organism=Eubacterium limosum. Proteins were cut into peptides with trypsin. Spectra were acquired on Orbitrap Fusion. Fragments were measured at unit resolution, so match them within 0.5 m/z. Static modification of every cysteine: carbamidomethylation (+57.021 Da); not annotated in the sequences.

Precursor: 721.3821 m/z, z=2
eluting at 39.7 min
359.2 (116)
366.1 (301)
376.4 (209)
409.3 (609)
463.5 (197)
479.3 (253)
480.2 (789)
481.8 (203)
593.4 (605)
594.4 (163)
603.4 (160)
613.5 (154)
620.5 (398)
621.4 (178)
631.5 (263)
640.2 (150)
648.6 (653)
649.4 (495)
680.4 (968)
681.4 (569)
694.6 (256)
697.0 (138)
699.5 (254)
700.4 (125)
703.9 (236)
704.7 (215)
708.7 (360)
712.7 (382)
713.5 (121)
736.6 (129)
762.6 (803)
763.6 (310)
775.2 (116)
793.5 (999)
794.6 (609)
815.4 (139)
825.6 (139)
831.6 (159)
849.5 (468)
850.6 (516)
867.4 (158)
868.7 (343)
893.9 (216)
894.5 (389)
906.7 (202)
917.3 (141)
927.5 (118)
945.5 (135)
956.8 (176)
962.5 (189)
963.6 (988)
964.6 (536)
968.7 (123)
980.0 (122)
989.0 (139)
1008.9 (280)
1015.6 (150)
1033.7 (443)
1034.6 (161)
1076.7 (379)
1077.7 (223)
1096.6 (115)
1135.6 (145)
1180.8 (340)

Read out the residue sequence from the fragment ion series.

A precursor at m/z 721.3821 with charge 2+ means a neutral mass of 1440.750 Da.

The y ions, taken from the C-terminus, build up from water plus a proton (19.018):
y 409.3: +390.3 = a gap, left open
y 480.2: +70.9 = A
y 593.4: +113.2 = L/I
y 680.4: +87.0 = S
y 793.5: +113.1 = L/I
y 906.7: +113.2 = L/I
y 963.6: +56.9 = G
y 1076.7: +113.1 = L/I
Step from the final y ion to the whole peptide (MH+): 365.1 = a gap, left open

b series from the N-terminal end, starting value H+ (1.007):
b 366.1: +365.1 = a gap, left open
b 479.3: +113.2 = L/I
b 649.4: +170.1 = perhaps A + V, or G + L/I (order unknown)
b 849.5: +200.1 = perhaps A + E, or L/I + S, or T + V (order unknown)
b 962.5: +113.0 = L/I
b 1033.7: +71.2 = A
b 1180.8: +147.1 = F
Step from the final b ion to the whole peptide (MH+ - H2O): 242.9 = perhaps D + K/Q, or E + N, or G + W, or R + S (order unknown)

Result: (365.1 Da)LGLLSLAF(242.9 Da), incomplete where a mass is shown. Any L could be I.

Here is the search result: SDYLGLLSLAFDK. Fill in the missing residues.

365.1 = SDY (calculated 365.122)
242.9 = DK (calculated 243.122)
Its calculated mass is 1440.750 Da, and the precursor gives 1440.750.

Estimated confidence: firm
Peak identities:
mz,ion
366.1,b3
409.3,y3
479.3,b4
480.2,y4
593.4,y5
594.4,y5 M+1
620.5,y11²⁺
649.4,b6
680.4,y6
712.7,parent-H2O²⁺
793.5,y7
794.6,y7 M+1
831.6,b8-H2O
849.5,b8
906.7,y8
962.5,b9
963.6,y9
964.6,y9 M+1
1015.6,b10-H2O
1033.7,b10
1034.6,b10 M+1
1076.7,y10
1077.7,y10 M+1
1180.8,b11